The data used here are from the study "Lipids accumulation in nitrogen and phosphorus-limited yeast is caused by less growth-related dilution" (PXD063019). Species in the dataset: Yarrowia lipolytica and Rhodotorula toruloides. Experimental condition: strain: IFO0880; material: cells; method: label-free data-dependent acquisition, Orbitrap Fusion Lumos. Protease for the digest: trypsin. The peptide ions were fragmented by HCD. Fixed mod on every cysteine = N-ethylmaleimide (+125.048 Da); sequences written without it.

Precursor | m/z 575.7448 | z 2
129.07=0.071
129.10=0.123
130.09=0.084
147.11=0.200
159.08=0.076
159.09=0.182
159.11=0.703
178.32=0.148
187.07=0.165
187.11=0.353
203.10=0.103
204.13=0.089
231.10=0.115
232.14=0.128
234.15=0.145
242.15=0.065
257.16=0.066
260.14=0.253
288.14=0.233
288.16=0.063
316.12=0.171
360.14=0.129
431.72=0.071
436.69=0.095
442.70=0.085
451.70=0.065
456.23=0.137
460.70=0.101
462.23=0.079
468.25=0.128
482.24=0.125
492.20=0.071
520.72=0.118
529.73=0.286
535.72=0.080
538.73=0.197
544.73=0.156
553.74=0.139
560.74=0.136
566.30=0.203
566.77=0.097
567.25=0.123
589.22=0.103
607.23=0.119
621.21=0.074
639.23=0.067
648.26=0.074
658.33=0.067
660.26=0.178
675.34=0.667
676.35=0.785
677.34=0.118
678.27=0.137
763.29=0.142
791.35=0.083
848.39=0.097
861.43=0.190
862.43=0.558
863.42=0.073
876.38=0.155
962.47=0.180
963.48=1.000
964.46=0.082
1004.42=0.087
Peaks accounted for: 147.11 = y1 +K, 234.15 = y2 +S, 468.25 = y4 +SF, 607.23 = y5 +D[Cation:Al], 678.27 = y6 +A, 791.35 = y7 +L, 460.70 = y8(2+) +E, 231.10 = b2 +TE, 360.14 = b3 +E, 129.10 = y1-18, 130.09 = y1-17, 589.22 = y5-18, 660.26 = y6-18, 451.70 = y8-18(2+), 203.10 = a2
Possible sequences:
1. TEELADSFSK plus an aluminium ion in place of three protons (+23.958 Da), site not determined [good]